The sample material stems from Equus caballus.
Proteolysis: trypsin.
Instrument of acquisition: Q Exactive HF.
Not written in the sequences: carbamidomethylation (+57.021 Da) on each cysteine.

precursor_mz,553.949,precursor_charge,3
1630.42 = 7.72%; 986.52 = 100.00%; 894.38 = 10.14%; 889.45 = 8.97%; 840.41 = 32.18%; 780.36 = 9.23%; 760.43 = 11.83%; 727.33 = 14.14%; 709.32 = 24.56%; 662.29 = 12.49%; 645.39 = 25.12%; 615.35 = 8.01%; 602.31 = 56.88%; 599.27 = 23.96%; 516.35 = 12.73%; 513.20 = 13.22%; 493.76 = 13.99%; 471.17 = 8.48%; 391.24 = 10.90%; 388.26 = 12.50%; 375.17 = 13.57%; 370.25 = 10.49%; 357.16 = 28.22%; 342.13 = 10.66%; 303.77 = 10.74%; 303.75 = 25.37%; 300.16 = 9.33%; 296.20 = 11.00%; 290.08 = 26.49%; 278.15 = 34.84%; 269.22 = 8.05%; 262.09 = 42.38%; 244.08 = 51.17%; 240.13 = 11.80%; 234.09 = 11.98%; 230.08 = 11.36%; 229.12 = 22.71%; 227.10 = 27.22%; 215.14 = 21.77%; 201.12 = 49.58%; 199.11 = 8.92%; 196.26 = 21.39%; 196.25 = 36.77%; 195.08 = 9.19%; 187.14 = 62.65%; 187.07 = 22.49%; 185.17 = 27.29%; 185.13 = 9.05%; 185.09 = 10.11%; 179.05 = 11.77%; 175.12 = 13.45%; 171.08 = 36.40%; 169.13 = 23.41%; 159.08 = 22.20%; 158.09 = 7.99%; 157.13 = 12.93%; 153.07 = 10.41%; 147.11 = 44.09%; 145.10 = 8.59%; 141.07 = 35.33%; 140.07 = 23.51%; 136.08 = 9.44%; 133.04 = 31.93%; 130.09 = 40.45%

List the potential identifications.
ADICTLPEDEKQIK
Estimated confidence: almost certain

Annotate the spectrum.
y1 = 147.11, y3 = 388.26, y4 = 516.35, y5 = 645.39, y6 = 760.43, y8 = 986.52, y8++ = 493.76, b2 = 187.07, b3 = 300.16, y1-NH3 = 130.09, y3-H2O = 370.25, a2 = 159.08, internal PED = 342.13, internal ICT-H2O = 357.16, internal ICT = 375.17, internal PEDE = 471.17, internal PEDEK = 599.27, internal PEDEKQ = 727.33, C(cam) immonium = 133.04

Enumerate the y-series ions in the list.
y1, y3, y4, y5, y6 and y8.